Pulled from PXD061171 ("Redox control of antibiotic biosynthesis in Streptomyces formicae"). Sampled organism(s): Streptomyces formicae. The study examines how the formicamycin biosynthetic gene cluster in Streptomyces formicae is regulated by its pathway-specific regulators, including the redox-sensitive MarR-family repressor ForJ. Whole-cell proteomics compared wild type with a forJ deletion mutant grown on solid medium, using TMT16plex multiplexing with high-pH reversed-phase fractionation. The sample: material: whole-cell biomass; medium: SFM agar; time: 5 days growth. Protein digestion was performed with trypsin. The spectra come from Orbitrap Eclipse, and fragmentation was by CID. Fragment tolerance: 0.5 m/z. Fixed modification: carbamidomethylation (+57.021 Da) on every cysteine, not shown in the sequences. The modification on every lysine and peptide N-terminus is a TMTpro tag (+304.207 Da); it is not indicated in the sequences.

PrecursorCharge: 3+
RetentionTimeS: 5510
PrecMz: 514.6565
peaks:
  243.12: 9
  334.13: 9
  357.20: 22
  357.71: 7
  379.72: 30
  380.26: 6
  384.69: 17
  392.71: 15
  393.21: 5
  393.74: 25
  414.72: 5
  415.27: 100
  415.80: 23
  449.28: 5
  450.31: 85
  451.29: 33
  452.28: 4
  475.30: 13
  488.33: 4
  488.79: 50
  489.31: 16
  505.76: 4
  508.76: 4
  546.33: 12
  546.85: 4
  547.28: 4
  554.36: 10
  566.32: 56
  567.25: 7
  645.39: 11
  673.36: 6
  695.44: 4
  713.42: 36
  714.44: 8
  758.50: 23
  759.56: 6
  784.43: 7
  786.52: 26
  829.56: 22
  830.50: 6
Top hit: GLLGIAFDK
ID confidence: secure
Runners-up: nothing close
Chemical formula: C60[13C]14H122N12[15N]4O18 | Error: +0.2 ppm | Intensity explained: 65% | Bond coverage: 6 of 8 | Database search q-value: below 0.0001 | Measured neutral mass: 1540.948 Da
Fragment matches: y1 at 451.29, y2 at 566.32, y3 at 713.42, y3^2 at 357.20, y4 at 784.43, y4^2 at 392.71, y5^2 at 449.28, b2 at 475.30, b4 at 645.39, b5 at 758.50, b5^2 at 379.72, b6 at 829.56, b6^2 at 415.27, b7^2 at 488.79, b8^2 at 546.33, y3-18 at 695.44, a1 at 334.13, precursor-18^3 at 508.76, y1 isotope at 452.28, y2 isotope at 567.25, y3 isotope at 714.44, b5 isotope at 759.56, b6 isotope at 830.50